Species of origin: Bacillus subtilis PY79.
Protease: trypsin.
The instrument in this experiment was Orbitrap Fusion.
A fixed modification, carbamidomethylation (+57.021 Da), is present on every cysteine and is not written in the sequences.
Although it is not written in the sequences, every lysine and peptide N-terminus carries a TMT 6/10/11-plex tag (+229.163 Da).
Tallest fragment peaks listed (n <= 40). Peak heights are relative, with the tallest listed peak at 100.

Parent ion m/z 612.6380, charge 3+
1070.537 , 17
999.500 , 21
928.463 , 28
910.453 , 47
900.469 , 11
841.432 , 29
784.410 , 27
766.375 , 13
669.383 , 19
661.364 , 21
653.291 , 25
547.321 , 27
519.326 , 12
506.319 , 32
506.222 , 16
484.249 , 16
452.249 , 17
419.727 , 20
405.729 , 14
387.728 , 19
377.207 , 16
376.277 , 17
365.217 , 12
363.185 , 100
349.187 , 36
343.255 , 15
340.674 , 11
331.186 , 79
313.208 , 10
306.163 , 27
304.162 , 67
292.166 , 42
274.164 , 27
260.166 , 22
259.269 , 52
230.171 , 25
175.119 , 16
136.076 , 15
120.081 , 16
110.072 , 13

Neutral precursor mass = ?
In daltons, 1834.892, from (m/z − 1.00728) × 3.

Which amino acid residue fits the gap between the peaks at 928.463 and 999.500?
That is a gap of 71.037, so it matches alanine (A) (residue mass 71.037).

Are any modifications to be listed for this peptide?
Yes. Modification list: deamidation on N12.

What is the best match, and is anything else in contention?
IYYDGSAALFSN[Deamidated]ER
Confidence: 0.99

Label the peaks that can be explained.
175.119 → y1
304.162 → y2
506.222 → y4
653.291 → y5
766.375 → y6
343.255 → b1
506.319 → b2
669.383 → b3
784.410 → b4
841.432 → b5
928.463 → b6
999.500 → b7
1070.537 → b8
910.453 → b6-H2O
900.469 → a6
120.081 → imm(F)
136.076 → imm(Y)
230.171 → intact tag